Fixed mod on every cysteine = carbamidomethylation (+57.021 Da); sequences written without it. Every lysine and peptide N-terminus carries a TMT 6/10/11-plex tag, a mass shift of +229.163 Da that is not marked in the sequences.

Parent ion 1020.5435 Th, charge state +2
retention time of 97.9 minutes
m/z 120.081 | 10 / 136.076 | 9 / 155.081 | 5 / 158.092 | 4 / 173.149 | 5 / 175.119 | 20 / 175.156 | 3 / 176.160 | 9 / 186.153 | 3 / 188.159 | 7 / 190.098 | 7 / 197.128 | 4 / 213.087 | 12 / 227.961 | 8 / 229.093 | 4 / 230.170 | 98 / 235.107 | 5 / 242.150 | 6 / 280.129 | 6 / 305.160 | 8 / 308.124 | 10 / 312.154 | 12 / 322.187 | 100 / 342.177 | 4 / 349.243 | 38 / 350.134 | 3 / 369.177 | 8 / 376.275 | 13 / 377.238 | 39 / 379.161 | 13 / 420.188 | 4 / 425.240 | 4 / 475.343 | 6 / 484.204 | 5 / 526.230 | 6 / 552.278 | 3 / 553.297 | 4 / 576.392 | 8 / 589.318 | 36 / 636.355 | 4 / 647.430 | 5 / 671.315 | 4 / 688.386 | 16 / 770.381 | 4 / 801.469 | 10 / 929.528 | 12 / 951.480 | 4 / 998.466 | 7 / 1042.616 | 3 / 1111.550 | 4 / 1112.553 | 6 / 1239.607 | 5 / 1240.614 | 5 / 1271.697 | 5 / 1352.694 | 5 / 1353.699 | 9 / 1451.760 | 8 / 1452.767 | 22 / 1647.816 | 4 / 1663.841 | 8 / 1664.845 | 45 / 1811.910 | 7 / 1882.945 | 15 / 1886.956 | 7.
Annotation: 322.19 = y2 | 230.17 = tag ion | 377.24 = b1 | 349.24 = a1 | 589.32 = b3 | 175.12 = y1 | 688.39 = b4 | 312.15 = internal PDV | 213.09 = internal PD | 929.53 = b6 | 120.08 = imm F | 801.47 = b5 | 136.08 = imm Y | 305.16 = y2-NH3 | 1451.76 = y12 | 1663.84 = y14 | 998.47 = y8 | 242.15 = internal LQ | 1240.61 = y10 isotope | 235.11 = internal YA | 1352.69 = y11 | 1239.61 = y10 | 158.09 = y1-NH3 | 553.30 = internal PDVLQ | 425.24 = internal PDVL | 420.19 = y3-NH3 | 671.32 = y5 | 1111.55 = y9 | 229.09 = internal NN | 770.38 = y6 | 342.18 = internal LNN | 1042.62 = b7 | 350.13 = internal YAD
Best hit: FPDVLQLNNVYADFR
Confidence: 0.99
Close rivals: none
Matched intensity: 66%; Bonds covered: 10 of 14; Protein: Anillin (scra, Q9V4P1); Protein positions: 986-1000; Observed mass: 2039.072 Da

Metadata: Sample from Drosophila melanogaster. The sample: material: embryos; time: 18-24 h after egg laying; extract: anti-HA immunoprecipitation; mixed conditions: BRWD3-HA IP and Oregon-R control IP, 3 replicates each. The protease used was trypsin. Tandem mass spectra were obtained on Orbitrap Fusion by means of HCD fragmentation.